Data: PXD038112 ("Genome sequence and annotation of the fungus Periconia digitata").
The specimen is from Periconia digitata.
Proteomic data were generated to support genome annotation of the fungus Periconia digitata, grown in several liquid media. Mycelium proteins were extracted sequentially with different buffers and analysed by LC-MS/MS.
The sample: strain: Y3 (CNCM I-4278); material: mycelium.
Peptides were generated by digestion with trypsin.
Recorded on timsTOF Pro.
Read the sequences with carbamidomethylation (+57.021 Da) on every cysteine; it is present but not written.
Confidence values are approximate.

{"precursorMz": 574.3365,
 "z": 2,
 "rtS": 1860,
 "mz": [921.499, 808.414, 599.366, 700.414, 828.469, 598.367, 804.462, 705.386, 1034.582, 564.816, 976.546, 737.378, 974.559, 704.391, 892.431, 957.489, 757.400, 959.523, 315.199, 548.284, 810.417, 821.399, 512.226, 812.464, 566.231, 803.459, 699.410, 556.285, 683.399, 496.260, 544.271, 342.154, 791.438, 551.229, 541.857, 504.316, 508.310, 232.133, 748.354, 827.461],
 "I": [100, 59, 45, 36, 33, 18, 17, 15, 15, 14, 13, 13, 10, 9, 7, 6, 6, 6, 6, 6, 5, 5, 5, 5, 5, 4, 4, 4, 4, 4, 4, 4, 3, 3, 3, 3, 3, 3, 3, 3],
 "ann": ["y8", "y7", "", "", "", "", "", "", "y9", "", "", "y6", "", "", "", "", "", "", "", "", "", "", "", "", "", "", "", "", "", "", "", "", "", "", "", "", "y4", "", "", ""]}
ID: IIIANDITFK - 99%
Molecular formula: C54H90N12O15; Matched intensity: 37%; Bond coverage: 5 of 9; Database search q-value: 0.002; Residues whose order the peaks leave open: N5-D6, I7-K10